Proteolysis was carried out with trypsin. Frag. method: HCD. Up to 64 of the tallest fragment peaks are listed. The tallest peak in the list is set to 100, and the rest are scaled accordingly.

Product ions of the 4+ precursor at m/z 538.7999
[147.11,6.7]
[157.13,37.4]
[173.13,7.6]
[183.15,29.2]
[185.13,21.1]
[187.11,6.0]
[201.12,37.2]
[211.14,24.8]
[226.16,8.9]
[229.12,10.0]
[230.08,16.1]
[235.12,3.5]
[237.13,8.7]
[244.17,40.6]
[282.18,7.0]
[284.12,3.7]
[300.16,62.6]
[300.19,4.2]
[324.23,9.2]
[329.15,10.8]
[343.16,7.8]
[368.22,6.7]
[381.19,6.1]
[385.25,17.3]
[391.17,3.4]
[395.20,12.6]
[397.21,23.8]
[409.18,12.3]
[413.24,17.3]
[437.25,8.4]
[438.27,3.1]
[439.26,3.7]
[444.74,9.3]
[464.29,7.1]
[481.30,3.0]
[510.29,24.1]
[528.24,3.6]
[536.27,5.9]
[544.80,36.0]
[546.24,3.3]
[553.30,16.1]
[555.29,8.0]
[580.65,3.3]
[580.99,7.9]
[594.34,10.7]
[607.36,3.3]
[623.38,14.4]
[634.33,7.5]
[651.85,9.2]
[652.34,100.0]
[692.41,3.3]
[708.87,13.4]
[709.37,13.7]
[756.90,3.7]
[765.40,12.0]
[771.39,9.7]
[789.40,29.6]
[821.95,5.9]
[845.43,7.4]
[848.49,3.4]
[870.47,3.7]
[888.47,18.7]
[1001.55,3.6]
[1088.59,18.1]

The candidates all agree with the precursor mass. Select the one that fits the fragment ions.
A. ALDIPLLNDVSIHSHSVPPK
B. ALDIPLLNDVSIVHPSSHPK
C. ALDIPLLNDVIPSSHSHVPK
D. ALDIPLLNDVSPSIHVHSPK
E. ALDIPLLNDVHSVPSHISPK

B, peptide ALDIPLLNDVSIVHPSSHPK. Matching b and y ions: 19 for A, 22 for B, 16 for C, 17 for D and 16 for E.

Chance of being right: 0.99
Ions assigned: 147.11 y1+, 157.13 a2+, 173.13 internal-SI-CO, 183.15 internal-IP-CO, 185.13 b2+, 187.11 internal-VS, 201.12 internal-SI, 211.14 internal-IP, 226.16 y2-H2O+, 229.12 internal-LD, 230.08 internal-ND, 235.12 internal-HP, 237.13 internal-VH, 244.17 y2+, 300.16 b3+, 324.23 internal-IPL, 329.15 internal-NDV, 343.16 internal-LND, 385.25 a4+, 395.20 y7++, 409.18 internal-HPSS, 413.24 b4+, 437.25 internal-SIVH, 438.27 internal-PLLN, 439.26 internal-LDIP, 444.74 y8++, 510.29 b5+, 544.80 y10++, 553.30 internal-PLLND, 555.29 y5+, 580.65 y16+++, 594.34 y11++, 623.38 b6+, 634.33 y6-H2O+, 651.85 y12++, 652.34 y6+, 708.87 y13++, 709.37 y13++ M+1, 756.90 y14-NH3++, 765.40 y14++, 771.39 y7-H2O+, 789.40 y7+, 821.95 y15++, 888.47 y8+, 1001.55 y9+, 1088.59 y10+